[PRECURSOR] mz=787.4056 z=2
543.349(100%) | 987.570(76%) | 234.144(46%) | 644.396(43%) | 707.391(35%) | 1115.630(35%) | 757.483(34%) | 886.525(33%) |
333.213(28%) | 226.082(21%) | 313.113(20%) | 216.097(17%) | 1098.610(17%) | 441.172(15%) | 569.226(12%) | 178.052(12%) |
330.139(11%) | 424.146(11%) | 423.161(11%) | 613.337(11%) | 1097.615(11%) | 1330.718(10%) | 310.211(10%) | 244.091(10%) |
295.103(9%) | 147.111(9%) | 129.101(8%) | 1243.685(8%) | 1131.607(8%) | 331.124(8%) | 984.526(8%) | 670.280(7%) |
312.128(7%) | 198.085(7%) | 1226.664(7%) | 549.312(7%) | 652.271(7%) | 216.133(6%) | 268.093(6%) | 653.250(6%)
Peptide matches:
1. ENSQQTELTPIVSK, probability 99%
Formula: C66H112N18O26 | Calculated mass: 1572.7995 Da
Labelled peaks: 129.101 is y1-H2O; 147.111 is y1; 216.097 is a2; 216.133 is y2-H2O; 226.082 is b2-H2O; 234.144 is y2; 244.091 is b2; 310.211 is internal PIV; 312.128 is internal NSQ-H2O; 313.113 is b3-H2O; 330.139 is internal NSQ; 331.124 is b3; 333.213 is y3; 441.172 is b4-H2O; 543.349 is y5; 549.312 is y10-H2O++; 569.226 is b5-H2O; 613.337 is y11-H2O++; 644.396 is y6; 670.280 is b6-H2O; 757.483 is y7; 886.525 is y8; 987.570 is y9; 1097.615 is y10-H2O; 1098.610 is y10-NH3; 1115.630 is y10; 1226.664 is y11-NH3; 1243.685 is y11; 1330.718 is y12

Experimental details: For digestion, trypsin was used. Run on LTQ Orbitrap Elite, fragmented with HCD.